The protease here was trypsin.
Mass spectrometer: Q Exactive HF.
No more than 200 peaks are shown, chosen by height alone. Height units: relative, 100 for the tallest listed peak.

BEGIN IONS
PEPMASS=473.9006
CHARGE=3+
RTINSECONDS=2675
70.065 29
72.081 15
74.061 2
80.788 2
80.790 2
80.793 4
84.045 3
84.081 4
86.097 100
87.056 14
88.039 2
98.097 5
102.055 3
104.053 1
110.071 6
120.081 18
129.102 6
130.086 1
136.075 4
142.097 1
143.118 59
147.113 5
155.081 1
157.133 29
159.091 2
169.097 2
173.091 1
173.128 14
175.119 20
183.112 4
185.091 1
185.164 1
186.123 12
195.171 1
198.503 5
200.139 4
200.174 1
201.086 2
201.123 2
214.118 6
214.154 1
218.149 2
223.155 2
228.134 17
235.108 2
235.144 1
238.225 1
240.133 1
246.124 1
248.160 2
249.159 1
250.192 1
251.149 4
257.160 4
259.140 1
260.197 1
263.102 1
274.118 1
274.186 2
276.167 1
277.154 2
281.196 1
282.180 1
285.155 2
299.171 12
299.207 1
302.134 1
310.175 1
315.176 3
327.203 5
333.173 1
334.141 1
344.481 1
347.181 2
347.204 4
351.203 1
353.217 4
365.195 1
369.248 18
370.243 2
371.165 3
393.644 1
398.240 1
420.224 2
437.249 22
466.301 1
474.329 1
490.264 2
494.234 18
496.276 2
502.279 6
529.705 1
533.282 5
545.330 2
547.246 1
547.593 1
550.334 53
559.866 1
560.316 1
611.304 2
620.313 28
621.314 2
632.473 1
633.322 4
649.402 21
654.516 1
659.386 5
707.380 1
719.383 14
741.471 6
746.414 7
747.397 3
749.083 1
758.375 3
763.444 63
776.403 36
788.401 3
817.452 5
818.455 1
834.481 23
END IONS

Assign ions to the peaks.
- 147.113: y1 +K
- 74.061: y1 2+
- 248.160: y2 +T
- 496.276: y4 +FT
- 611.304: y5 +D
- 758.375: y6 +F
- 251.149: b2 +HI
- 365.195: b3 +N
- 494.234: b4 +E
- 129.102: y1-H2O
- 130.086: y1-NH3
- 240.133: y4-NH3 2+
- 347.181: b3-H2O
- 223.155: a2
- 334.141: internal AFD
- 70.065: imm(P)
- 84.045: imm(E-H2O)
- 84.081: imm(K-NH3)
- 86.097: imm(L/I)
- 87.056: imm(N)
- 88.039: imm(D)
- 102.055: imm(E)
- 110.071: imm(H)
- 120.081: imm(F)

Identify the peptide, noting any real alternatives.
HINEPAFDFTTK
Match probability: 0.99
Likely co-fragmented peptide: LANVLYVR, charge 2, m/z 474.29; its peaks: y1 175.119, y2 274.186, b3 299.171, b4 398.240, y3 437.249, y4 550.334, y5 649.402, y6 763.444, y7 834.481